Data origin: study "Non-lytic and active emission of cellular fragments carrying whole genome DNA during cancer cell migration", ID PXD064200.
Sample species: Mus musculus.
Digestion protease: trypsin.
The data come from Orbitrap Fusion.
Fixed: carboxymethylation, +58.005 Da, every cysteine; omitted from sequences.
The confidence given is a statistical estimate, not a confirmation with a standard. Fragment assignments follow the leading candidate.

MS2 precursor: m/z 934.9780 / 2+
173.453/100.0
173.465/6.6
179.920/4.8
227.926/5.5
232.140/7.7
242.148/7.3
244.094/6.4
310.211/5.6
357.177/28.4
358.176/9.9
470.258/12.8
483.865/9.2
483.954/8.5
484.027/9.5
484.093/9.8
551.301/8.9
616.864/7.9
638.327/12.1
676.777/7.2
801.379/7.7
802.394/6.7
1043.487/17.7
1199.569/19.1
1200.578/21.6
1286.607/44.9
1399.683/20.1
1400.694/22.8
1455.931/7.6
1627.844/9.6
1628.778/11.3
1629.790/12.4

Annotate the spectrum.
232.140 y2 +GR | 551.301 y5 +TAF | 638.327 y6 +S | 801.379 y7 +Y | 1043.487 y9 +NQ | 1199.569 y11 +GV | 1286.607 y12 +S | 1399.683 y13 +L | 242.148 b2 +LQ | 357.177 b3 +D | 470.258 b4 +L | 1200.578 y11 isotope | 1400.694 y13 isotope

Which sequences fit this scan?
LQDLLSGVNQYSTAFGR
Conf.: 0.99

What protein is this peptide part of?
Gap junction beta-3 protein (Gjb3, P28231), residues 6 to 22.

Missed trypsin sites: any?
No site was missed.

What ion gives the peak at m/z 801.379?
What appears at m/z 801.379 is y7, namely the last 7 residues (YSTAFGR), charge 1+.

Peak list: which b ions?
b2, b3 and b4.